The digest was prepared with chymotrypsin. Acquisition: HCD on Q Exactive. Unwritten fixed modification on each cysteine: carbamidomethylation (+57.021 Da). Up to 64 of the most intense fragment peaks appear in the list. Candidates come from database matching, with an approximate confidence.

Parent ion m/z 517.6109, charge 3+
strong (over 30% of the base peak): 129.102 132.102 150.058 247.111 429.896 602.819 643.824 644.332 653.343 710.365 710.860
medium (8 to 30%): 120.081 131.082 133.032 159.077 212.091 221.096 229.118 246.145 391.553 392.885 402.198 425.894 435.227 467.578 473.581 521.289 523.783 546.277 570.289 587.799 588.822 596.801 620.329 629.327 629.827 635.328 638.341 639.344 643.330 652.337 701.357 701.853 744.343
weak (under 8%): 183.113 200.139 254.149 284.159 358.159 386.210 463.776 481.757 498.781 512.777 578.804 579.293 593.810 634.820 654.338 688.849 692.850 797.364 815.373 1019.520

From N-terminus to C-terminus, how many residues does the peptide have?
A total of 13 residues.

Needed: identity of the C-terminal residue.
Leucine or isoleucine, symbol L/I.

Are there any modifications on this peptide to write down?
No, nothing to report.

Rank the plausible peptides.
SAKDKRFEELTNL (0.99)

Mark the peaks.
132.10 (y1), 246.15 (y2), 159.08 (b2), 402.20 (b4), 481.76 (b8^2), 546.28 (b9^2), 602.82 (b10^2), 653.34 (b11^2), 710.37 (b12^2), 229.12 (y2-NH3), 593.81 (b10-H2O^2), 644.33 (b11-H2O^2), 701.36 (b12-H2O^2), 701.85 (b12-NH3^2), 131.08 (a2), 120.08 (Imm-F)

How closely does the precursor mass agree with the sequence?
The computed m/z is 517.6106; the error is therefore +0.5 ppm.

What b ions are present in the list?
b2, b4, b8, b9, b10, b11 and b12.

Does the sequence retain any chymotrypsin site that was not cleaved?
No cut occurred after F7 and L10, so the count is 2.